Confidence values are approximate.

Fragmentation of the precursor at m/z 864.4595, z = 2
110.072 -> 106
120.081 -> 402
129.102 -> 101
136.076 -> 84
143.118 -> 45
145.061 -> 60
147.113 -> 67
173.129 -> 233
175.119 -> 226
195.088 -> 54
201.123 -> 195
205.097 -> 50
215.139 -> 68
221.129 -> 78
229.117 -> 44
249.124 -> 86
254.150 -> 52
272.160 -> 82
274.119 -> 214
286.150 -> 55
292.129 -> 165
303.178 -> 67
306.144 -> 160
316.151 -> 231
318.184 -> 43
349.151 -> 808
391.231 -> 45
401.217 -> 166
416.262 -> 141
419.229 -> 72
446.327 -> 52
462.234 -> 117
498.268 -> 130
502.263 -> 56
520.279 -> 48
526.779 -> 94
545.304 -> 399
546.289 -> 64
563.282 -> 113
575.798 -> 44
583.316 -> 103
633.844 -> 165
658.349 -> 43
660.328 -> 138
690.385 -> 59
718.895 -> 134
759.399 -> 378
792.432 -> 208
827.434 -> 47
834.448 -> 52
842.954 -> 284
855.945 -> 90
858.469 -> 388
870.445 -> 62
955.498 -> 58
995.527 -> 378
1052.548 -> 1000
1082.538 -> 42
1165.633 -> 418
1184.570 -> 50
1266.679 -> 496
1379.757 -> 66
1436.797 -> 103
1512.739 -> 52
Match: [Carbamyl]-TFGLTLGHVVDEIQR
Match confidence: confident
Other possibilities: none in contention
Modified residues: carbamylation on the N-terminus | Molecular formula: C76H122N22O24 | Theoretical neutral mass: 1726.9002 Da | Intensity explained: 76% | Bond coverage: 14 of 14 | Species: Homo sapiens | Observed mass: 1726.904 Da
Explained peaks:
* 175.119 = y1
* 303.178 = y2
* 416.262 = y3
* 545.304 = y4
* 660.328 = y5
* 759.399 = y6
* 858.469 = y7
* 995.527 = y8
* 498.268 = y8++
* 1052.548 = y9
* 526.779 = y9++
* 1165.633 = y10
* 583.316 = y10++
* 1266.679 = y11
* 633.844 = y11++
* 1379.757 = y12
* 690.385 = y12++
* 1436.797 = y13
* 718.895 = y13++
* 792.432 = y14++
* 145.061 = b1
* 292.129 = b2
* 349.151 = b3
* 462.234 = b4
* 563.282 = b5
* 870.445 = b8
* 286.150 = y2-NH3
* 274.119 = b2-H2O
* 855.945 = prec-NH3++
* 195.088 = int. GH
* 205.097 = int. FG
* 215.139 = int. LT
* 254.150 = int. GLT-H2O
* 272.160 = int. GLT
* 419.229 = int. FGLT
* 110.072 = immonium H
* 120.081 = immonium F

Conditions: Material from Homo sapiens was analysed. Experimental condition: material: liver tissue; method: LC-MS/MS, Q Exactive HF. The protease used was trypsin. Note that fragmentation was by HCD.